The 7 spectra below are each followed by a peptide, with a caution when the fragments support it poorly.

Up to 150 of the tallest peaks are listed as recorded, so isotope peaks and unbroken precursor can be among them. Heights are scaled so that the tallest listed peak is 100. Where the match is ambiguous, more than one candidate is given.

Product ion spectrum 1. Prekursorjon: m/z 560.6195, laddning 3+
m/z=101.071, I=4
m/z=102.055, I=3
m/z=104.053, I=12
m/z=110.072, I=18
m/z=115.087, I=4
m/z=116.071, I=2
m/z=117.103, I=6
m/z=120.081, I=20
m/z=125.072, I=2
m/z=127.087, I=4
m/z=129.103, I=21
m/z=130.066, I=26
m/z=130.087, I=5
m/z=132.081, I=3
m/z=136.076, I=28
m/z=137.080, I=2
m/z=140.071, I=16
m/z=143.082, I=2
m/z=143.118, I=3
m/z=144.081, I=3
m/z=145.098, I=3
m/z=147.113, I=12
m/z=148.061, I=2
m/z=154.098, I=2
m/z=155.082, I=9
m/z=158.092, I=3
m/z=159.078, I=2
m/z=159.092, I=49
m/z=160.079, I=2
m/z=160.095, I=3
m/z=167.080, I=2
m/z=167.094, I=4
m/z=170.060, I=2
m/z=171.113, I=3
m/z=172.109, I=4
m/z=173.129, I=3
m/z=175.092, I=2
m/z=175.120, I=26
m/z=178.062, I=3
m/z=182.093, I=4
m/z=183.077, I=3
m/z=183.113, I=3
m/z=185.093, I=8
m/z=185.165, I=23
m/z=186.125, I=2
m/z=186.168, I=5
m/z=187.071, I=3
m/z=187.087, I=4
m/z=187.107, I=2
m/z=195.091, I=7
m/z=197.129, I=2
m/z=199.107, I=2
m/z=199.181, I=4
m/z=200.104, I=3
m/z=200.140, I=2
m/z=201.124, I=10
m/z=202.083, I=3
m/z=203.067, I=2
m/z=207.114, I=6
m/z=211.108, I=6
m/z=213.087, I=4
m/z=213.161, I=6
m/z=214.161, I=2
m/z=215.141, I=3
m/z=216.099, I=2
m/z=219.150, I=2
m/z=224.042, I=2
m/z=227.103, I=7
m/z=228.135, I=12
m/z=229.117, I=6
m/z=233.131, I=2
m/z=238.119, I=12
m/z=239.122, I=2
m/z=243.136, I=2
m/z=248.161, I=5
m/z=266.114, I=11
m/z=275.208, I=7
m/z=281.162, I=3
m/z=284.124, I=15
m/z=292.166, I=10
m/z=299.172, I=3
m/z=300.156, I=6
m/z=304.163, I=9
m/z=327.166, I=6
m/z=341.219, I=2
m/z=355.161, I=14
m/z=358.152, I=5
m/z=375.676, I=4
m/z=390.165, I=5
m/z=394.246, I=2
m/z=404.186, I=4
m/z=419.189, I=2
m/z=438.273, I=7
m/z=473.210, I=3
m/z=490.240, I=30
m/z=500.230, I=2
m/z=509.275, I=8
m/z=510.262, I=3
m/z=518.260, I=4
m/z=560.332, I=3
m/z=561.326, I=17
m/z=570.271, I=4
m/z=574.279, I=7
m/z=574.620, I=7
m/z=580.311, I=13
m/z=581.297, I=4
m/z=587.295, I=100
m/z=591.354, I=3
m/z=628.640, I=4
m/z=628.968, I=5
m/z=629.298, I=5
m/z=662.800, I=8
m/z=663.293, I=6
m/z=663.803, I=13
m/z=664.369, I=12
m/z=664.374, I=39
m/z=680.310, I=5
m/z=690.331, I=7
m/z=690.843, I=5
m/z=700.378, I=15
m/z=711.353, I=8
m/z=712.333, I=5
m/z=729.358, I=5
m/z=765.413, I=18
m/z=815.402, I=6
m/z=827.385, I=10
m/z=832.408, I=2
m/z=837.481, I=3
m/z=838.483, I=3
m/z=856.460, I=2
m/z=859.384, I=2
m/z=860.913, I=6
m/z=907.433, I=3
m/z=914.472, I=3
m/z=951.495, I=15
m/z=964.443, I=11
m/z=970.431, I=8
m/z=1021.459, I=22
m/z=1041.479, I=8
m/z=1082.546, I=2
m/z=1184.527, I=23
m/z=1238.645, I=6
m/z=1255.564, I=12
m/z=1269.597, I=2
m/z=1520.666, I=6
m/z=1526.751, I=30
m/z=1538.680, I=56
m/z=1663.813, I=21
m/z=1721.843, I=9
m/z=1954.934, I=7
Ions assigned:
147.113 → y1
275.208 → y2
438.273 → y3
664.369 → y5
765.413 → y6
951.495 → y7
1082.546 → y8
200.104 → b2
299.172 → b3
729.358 → b7
129.103 → y1-H2O
130.087 → y1-NH3
182.093 → b2-H2O
183.077 → b2-NH3
281.162 → b3-H2O
394.246 → b4-H2O
509.275 → b5-H2O
510.262 → b5-NH3
580.311 → b6-H2O
581.297 → b6-NH3
711.353 → b7-H2O
712.333 → b7-NH3
101.071 → a1
172.109 → a2
300.156 → int. LDA
390.165 → int. PEY
518.260 → int. PEYK
102.055 → immonium E
104.053 → immonium M
136.076 → immonium Y
159.092 → immonium W
137.080 → immonium Y isotope
160.095 → immonium W isotope
Best candidate: QAVLDAMWTPEYKK, confident
Mods: none | Calculated monoisotopic mass: 1678.8389 Da | Share of listed intensity explained: 23% | Backbone bonds with an ion: 9 of 13 | From protein: NAD-dependent malic enzyme 2 (maeA, P45868) | Measured neutral mass: 1678.837 Da

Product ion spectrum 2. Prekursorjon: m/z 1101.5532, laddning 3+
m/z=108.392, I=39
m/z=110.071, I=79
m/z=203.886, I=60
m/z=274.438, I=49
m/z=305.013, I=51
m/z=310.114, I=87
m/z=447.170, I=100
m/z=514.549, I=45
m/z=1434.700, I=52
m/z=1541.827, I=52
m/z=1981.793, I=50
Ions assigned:
310.114 → b3
447.170 → b4
110.071 → immonium H
Best candidate: DGHHVELAANIGTPDDVKGVLENGGEAVGLYR, possible
Measured neutral mass: 3301.638 Da

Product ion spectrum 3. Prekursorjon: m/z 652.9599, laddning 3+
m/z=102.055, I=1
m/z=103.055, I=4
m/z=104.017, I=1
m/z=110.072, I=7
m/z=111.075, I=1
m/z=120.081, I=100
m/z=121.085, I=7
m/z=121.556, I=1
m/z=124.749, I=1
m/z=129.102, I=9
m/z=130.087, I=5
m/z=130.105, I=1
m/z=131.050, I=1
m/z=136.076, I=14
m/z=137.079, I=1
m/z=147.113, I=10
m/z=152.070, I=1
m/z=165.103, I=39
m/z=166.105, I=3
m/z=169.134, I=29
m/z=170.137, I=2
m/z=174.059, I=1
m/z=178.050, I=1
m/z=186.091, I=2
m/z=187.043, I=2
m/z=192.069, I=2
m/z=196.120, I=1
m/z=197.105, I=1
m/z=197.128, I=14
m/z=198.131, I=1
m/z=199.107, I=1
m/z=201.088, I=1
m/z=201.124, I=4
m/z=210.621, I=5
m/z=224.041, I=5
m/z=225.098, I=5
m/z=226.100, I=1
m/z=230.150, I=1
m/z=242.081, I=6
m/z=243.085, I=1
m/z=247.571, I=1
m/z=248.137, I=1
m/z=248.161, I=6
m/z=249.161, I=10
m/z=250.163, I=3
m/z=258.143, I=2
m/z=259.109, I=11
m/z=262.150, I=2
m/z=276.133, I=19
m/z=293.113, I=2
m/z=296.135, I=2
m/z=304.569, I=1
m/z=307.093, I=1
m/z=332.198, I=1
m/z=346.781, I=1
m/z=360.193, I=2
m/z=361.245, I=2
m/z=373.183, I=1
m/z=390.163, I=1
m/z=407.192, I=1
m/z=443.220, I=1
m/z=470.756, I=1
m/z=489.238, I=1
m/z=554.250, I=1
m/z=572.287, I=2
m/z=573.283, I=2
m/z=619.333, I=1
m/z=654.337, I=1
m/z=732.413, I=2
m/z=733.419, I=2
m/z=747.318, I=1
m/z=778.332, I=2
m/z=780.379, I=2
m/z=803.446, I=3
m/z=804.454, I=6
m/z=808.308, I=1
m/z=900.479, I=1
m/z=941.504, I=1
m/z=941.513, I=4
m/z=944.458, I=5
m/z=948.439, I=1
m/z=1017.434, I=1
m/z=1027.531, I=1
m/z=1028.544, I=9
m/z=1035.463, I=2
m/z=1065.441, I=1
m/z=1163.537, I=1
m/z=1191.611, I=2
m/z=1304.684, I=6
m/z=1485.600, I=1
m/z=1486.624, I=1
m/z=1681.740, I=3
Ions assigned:
147.113 → y1
1681.740 → y13
276.133 → b2
1065.441 → b8
129.102 → y1-H2O
130.087 → y1-NH3
259.109 → b2-NH3
102.055 → immonium E
120.081 → immonium F
136.076 → immonium Y
121.085 → immonium F isotope
130.105 → y1-H2O isotope
137.079 → immonium Y isotope
Best candidate: M[+15.9949]KAFSC[+71.0371]YFIC[+71.0371]ETNNK, possible
Measured neutral mass: 1955.858 Da

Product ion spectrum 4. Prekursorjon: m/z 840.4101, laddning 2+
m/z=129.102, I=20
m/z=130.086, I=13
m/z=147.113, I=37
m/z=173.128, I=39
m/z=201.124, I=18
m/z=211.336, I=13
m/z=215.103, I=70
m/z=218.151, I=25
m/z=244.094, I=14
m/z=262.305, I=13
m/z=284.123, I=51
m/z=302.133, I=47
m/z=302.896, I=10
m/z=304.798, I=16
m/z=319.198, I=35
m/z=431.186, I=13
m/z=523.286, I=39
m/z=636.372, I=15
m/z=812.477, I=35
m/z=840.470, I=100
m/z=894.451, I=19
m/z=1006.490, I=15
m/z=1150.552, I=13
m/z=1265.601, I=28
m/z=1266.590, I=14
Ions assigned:
147.113 → y1
218.151 → y2
319.198 → y3
523.286 → y5
636.372 → y6
894.451 → y8
1265.601 → y11
215.103 → b2
302.133 → b3
129.102 → y1-H2O
130.086 → y1-NH3
201.124 → y2-NH3
284.123 → b3-H2O
244.094 → int. DQ
Best candidate: VDSLDQQEELGFTAK, confident
Mods: none | Calculated monoisotopic mass: 1678.8050 Da | Share of listed intensity explained: 61% | Backbone bonds with an ion: 9 of 14 | From protein: DNA ligase (ligA, O31498) | Measured neutral mass: 1678.806 Da

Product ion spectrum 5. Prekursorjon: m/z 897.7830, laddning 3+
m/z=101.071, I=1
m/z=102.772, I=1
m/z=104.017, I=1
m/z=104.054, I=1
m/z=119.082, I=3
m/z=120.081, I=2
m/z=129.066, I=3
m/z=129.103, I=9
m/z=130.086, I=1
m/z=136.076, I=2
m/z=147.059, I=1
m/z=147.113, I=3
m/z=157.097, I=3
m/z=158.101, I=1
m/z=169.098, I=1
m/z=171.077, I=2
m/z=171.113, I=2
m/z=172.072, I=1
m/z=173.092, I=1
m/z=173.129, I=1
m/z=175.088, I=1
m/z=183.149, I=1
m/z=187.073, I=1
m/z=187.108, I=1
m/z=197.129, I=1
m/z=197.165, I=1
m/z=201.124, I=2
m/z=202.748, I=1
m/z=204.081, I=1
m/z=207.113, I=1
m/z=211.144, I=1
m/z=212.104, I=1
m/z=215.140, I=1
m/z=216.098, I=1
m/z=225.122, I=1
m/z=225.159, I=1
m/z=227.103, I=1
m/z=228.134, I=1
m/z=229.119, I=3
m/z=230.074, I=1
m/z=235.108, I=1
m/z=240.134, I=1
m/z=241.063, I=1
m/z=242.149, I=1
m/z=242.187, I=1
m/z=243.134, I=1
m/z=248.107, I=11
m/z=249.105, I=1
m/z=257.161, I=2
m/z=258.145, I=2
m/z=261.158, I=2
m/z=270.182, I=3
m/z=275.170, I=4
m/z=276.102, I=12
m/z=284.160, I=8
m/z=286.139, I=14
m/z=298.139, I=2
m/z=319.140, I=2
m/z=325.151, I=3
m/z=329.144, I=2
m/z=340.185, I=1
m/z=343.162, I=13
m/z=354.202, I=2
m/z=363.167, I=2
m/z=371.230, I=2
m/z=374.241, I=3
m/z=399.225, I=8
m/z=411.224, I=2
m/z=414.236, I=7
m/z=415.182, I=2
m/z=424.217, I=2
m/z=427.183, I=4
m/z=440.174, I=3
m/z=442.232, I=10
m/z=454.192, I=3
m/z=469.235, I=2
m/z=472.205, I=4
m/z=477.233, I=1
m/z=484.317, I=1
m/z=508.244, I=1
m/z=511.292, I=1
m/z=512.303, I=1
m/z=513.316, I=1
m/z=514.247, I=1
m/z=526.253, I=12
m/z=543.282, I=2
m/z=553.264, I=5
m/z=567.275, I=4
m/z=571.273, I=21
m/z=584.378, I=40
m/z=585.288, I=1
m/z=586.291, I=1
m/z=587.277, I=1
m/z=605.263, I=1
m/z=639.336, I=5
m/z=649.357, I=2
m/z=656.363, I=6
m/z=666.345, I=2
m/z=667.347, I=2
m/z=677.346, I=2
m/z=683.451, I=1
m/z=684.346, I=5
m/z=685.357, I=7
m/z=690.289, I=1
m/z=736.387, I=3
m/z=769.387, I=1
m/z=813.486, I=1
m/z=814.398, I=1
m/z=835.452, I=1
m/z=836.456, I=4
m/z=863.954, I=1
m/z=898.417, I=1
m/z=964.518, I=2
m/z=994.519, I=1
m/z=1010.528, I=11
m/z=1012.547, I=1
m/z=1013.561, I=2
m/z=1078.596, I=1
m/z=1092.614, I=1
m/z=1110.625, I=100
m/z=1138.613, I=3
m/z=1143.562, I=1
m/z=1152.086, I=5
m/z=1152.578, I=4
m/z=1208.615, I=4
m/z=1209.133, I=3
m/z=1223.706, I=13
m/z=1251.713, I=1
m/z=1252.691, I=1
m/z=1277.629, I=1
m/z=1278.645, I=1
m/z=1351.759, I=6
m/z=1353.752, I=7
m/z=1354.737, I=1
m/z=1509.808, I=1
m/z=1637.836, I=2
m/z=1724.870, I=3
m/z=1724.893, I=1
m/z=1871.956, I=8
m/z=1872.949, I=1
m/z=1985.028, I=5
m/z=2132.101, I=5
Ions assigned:
147.113 → y1
477.233 → y5
677.346 → y7
814.398 → y8
1010.528 → y10
1138.613 → y11
1251.713 → y12
1637.836 → y16
1724.870 → y17
1871.956 → y18
1985.028 → y19
2132.101 → y20
1152.086 → y22 2+
276.102 → b2
1208.615 → b23 2+
129.103 → y1-H2O
130.086 → y1-NH3
258.145 → y2-H2O
1143.562 → y22-NH3 2+
690.289 → b6-NH3
248.107 → a2
120.081 → immonium F
1152.578 → y22 2+ isotope
1872.949 → y18 isotope
Best candidate: TC[+71.0371]LGNFLFSGDDVLKPVHSLSGGEK, probable
From protein: Putative ATP-binding protein YdiF (ydiF, O05519) | Measured neutral mass: 2690.327 Da

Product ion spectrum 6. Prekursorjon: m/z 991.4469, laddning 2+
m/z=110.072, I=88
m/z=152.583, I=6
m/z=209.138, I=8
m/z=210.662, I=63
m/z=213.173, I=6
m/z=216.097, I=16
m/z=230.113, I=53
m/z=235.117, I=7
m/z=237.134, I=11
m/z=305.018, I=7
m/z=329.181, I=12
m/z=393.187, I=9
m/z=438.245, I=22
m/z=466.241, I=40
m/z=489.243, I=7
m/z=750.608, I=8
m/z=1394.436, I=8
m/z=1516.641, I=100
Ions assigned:
1516.641 → y11
230.113 → b2
329.181 → b3
466.241 → b4
438.245 → a4
209.138 → int. VH-CO
216.097 → int. SQ
235.117 → int. HP
237.134 → int. VH
110.072 → immonium H
Best candidate: TQVHPWEREQYMSQY, possible
Measured neutral mass: 1980.879 Da

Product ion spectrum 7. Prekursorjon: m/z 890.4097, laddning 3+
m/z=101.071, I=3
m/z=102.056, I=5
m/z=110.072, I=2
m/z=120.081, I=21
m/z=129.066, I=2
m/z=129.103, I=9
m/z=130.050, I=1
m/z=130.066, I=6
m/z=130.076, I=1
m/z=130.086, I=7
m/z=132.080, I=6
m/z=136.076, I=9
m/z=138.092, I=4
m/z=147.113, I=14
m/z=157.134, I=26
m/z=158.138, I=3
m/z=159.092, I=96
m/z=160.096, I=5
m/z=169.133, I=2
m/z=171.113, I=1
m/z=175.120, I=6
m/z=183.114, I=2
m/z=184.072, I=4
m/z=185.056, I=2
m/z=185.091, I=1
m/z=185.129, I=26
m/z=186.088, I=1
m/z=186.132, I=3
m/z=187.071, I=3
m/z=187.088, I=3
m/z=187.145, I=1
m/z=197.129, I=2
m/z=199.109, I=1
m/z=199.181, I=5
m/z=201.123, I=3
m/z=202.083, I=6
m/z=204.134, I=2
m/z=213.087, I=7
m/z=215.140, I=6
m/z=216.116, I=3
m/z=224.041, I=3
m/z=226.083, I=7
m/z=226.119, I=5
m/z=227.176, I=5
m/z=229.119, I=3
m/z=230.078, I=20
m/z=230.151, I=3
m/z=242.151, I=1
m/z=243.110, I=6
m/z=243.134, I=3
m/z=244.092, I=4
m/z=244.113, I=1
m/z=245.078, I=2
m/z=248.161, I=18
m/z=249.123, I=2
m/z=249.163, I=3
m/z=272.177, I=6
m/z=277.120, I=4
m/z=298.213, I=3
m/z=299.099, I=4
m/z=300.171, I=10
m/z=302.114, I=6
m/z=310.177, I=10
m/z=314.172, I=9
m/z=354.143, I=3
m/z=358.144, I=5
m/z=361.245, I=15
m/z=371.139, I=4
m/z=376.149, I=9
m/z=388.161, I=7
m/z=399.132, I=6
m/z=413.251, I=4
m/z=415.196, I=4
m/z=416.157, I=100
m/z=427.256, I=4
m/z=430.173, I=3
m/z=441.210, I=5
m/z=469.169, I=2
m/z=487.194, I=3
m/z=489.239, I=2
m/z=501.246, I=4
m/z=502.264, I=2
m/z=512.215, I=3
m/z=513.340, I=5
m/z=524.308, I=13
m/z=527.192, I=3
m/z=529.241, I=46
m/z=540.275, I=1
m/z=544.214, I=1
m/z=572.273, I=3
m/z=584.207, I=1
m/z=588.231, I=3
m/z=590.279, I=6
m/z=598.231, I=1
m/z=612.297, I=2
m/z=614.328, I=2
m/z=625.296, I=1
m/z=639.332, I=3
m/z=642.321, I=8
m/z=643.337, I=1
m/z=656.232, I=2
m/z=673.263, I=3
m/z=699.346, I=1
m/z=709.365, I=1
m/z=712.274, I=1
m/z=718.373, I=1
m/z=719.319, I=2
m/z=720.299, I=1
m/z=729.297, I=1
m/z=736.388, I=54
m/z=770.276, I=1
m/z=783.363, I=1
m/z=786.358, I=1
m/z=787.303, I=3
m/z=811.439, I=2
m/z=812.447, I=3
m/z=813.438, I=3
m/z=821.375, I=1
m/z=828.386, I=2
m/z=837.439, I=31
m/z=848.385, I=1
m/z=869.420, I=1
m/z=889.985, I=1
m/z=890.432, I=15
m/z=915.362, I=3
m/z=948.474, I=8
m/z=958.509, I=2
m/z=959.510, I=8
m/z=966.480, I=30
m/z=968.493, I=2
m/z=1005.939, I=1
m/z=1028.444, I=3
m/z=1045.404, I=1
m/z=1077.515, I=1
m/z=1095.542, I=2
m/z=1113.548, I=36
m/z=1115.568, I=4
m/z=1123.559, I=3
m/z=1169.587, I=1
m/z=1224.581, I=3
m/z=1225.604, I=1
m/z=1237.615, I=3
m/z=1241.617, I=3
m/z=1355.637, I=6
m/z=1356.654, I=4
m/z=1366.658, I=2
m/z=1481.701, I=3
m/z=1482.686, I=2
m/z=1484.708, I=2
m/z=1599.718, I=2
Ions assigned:
147.113 → y1
248.161 → y2
361.245 → y3
524.308 → y4
639.332 → y5
736.388 → y6
837.439 → y7
966.480 → y8
1113.548 → y9
1241.617 → y10
230.078 → b2
416.157 → b3
529.241 → b4
642.321 → b5
699.346 → b6
828.386 → b7
129.103 → y1-H2O
130.086 → y1-NH3
230.151 → y2-H2O
718.373 → y6-H2O
948.474 → y8-H2O
1095.542 → y9-H2O
1224.581 → y10-NH3
612.297 → y10-H2O 2+
1005.939 → y17-NH3 2+
399.132 → b3-NH3
512.215 → b4-NH3
625.296 → b5-NH3
202.083 → a2
388.161 → a3
501.246 → a4
614.328 → a5
171.113 → int. IG
185.091 → int. PD-CO
187.071 → int. GE
187.145 → int. LT-CO
197.129 → int. LT-H2O
199.109 → int. TP
199.181 → int. LI-CO
213.087 → int. PD
215.140 → int. LT
226.083 → int. NE-H2O
227.176 → int. LI
243.110 → int. NQ
244.092 → int. NE
249.123 → int. FE-CO
272.177 → int. WL-CO
277.120 → int. FE
300.171 → int. WL
302.114 → int. DW
376.149 → int. PDY
415.196 → int. DWL
430.173 → int. WNE
487.194 → int. EGWN
489.239 → int. PDYL
544.214 → int. WNEN
590.279 → int. PDYLT
101.071 → immonium Q
102.056 → immonium E
120.081 → immonium F
136.076 → immonium Y
159.092 → immonium W
160.096 → immonium W isotope
244.113 → int. NQ isotope
249.163 → y2 isotope
Best candidate: NDWLIGEGWNENQFETPDYLTK, confident
Mods: none | Calculated monoisotopic mass: 2668.2082 Da | Share of listed intensity explained: 70% | Backbone bonds with an ion: 16 of 21 | From protein: Putative amidohydrolase YtcJ (ytcJ, O34355) | Measured neutral mass: 2668.207 Da

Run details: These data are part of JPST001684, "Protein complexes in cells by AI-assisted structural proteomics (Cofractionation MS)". Biological source: Bacillus subtilis subsp. subtilis str. 168. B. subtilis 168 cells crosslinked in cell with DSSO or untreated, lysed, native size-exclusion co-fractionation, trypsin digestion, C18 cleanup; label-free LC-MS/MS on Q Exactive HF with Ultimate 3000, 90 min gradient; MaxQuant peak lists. Cleaved with trypsin.